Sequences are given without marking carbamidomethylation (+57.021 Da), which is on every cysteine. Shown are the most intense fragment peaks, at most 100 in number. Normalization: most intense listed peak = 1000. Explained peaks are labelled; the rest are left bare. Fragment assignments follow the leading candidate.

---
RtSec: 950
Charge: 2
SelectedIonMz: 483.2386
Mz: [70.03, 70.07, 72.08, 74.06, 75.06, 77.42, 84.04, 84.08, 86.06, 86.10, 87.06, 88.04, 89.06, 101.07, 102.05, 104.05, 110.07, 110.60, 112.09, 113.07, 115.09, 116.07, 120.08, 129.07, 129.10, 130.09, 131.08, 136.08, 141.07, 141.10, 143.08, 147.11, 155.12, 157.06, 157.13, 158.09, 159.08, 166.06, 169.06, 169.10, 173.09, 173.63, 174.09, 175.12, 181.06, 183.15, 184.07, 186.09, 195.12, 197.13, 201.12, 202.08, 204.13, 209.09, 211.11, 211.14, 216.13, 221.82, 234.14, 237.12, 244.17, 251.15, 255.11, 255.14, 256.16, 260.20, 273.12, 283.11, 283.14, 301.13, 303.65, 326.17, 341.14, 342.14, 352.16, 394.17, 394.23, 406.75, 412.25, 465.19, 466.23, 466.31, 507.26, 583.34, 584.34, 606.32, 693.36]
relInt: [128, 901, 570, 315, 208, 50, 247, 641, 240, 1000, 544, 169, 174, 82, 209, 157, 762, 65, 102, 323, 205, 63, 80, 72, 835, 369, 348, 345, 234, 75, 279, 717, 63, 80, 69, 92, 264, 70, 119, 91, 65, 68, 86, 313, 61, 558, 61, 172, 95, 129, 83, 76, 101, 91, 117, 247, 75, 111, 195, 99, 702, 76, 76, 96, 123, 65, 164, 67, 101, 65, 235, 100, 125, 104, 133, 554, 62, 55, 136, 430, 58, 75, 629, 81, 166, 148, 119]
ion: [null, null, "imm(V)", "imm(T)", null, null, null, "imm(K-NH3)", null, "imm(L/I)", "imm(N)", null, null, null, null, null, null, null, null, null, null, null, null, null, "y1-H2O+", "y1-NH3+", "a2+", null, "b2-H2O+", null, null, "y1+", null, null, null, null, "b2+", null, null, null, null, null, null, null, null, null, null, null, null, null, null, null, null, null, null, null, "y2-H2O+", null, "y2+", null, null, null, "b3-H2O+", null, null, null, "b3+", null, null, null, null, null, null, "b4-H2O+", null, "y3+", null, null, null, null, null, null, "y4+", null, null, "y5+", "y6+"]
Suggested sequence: GTNSVICSK - 99%
Mods: only the fixed ones
Calculated mass: 964.4648 Da
Precursor error: -2.2 ppm
Share of listed intensity explained: 42%
Bond coverage: 7 of 8
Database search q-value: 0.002
From protein: Small ribosomal subunit protein mS31 (MRPS31, Q92665)
Order not shown by the fragments: G1-T2

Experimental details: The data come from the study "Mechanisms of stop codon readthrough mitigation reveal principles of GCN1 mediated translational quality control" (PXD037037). Organisms in this study: Caenorhabditis elegans and Homo sapiens. Digestion of the proteins employed trypsin. Spectra from Q Exactive HF, fragmentation method HCD.